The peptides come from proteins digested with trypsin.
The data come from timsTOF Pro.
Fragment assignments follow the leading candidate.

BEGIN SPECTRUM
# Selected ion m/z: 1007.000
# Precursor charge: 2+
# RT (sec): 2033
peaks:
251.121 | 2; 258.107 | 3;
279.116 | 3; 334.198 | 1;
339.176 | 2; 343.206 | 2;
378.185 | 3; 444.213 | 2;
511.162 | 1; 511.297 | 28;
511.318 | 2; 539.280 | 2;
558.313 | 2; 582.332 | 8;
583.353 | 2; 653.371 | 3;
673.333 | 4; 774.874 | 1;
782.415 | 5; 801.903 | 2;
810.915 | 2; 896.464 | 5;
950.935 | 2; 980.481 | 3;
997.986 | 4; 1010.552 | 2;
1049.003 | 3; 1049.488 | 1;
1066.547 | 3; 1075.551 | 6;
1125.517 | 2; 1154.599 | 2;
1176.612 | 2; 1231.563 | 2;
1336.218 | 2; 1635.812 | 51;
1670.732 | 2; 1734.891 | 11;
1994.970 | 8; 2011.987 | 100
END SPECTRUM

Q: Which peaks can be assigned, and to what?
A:
251.12,a2
258.11,QE internal
279.12,b2
343.21,y3
378.19,b3
511.30,y5
582.33,y6
653.37,y7
782.42,y8
896.46,y9
997.99,p-H2O++
1066.55,y11
1231.56,b11
1635.81,y16
1734.89,y17

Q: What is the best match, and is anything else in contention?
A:
- MFVPQEQSGLNEAAPAAPR: confident, 99%

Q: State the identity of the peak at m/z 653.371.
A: Ion: y7. m/z: 653.371. Corresponds to the last 7 residues (AAPAAPR), charge 1+.

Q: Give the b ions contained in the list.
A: b2, b3 and b11.

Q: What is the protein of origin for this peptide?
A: WecG/TagA-family glycosyltransferase HfsJ (hfsJ, A0A0H3C3R6), residues 1 to 19.